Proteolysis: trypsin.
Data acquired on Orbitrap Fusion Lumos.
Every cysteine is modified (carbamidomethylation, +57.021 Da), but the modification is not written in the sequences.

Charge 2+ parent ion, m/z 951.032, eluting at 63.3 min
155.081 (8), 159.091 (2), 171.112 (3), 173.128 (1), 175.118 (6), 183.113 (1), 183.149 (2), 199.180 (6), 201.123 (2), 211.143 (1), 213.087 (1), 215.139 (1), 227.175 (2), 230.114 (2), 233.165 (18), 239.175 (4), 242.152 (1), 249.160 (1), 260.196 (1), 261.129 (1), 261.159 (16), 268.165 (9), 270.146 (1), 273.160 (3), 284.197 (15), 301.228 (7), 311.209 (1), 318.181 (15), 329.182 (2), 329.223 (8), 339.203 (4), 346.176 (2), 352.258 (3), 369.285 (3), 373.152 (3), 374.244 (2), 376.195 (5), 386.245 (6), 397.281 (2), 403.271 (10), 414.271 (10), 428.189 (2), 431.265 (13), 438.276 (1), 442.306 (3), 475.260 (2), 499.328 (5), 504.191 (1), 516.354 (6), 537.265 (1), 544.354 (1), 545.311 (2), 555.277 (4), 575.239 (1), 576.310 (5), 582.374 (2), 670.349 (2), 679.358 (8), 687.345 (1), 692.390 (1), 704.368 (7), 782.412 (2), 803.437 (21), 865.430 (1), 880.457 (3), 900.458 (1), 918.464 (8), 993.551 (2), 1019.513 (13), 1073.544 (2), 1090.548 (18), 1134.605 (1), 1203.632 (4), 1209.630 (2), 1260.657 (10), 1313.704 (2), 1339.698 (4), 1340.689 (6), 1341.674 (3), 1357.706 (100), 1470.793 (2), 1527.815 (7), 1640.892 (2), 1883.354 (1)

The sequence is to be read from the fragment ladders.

Since the precursor at m/z 951.032 has charge 2+, its neutral mass is 1900.049 Da.

We read the y series from the C-terminus, starting from water plus a proton (19.018):
y1 175.118: +156.100 = R
y3 376.195: +201.077 = tentatively N + S, order unknown
y4 475.260: +99.065 = V
y5 576.310: +101.050 = T
y6 704.368: +128.058 = Q
y7 803.437: +99.069 = V
y8 918.464: +115.027 = D
y9 1019.513: +101.049 = T
y10 1090.548: +71.035 = A
y11 1203.632: +113.084 = L/I
y12 1260.657: +57.025 = G
y13 1357.706: +97.049 = P
y14 1470.793: +113.087 = L/I
y15 1527.815: +57.022 = G
y16 1640.892: +113.077 = L/I
From the last y ion to the intact peptide (MH+): 260.16 = tentatively F + L/I, order unknown

Start at 1.007 (a proton) and follow the b series from the N-terminus:
b2 261.159: +260.152 = tentatively F + L/I, order unknown
b3 374.244: +113.085 = L/I
b4 431.265: +57.021 = G
b5 544.354: +113.089 = L/I

Together the steps give [260.152 Da]LGLPGLATDVQTV[201.077 Da]R, with each open stretch written as its mass. I and L are not distinguished.

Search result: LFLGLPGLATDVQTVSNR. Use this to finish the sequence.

260.152: LF, 260.152 by calculation
201.077: SN, 201.075 by calculation
The whole peptide comes to 1900.042 Da, against 1900.049 measured.

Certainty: near certain
Fragment annotation: internal PG = 155.08, internal LG = 171.11, internal TV-CO = 173.13, y_1 = 175.12, internal TV-H2O = 183.11, internal LP-CO = 183.15, internal TV = 201.12, internal LP = 211.14, internal QT = 230.11, a_2 = 233.17, internal GLA = 242.15, b_2 = 261.16, internal GLP = 268.17, internal LGL = 284.20, internal FLG = 318.18, internal VQT = 329.18, internal PGLA = 339.20, b_3 = 374.24, y_3 = 376.20, a_4 = 403.27, b_4 = 431.27, y_4 = 475.26, a_5 = 516.35, y_10-NH3²⁺ = 537.27, b_5 = 544.35, internal PGLATD = 555.28, y_5 = 576.31, y_13-H2O²⁺ = 670.35, y_13²⁺ = 679.36, y_6-NH3 = 687.35, y_6 = 704.37, y_7 = 803.44, y_8-H2O = 900.46, y_8 = 918.46, y_9 = 1019.51, y_10 = 1090.55, y_11 = 1203.63, y_12 = 1260.66, y_13-H2O = 1339.70, y_13-NH3 = 1340.69, y_13 = 1357.71, y_14 = 1470.79, y_15 = 1527.82, y_16 = 1640.89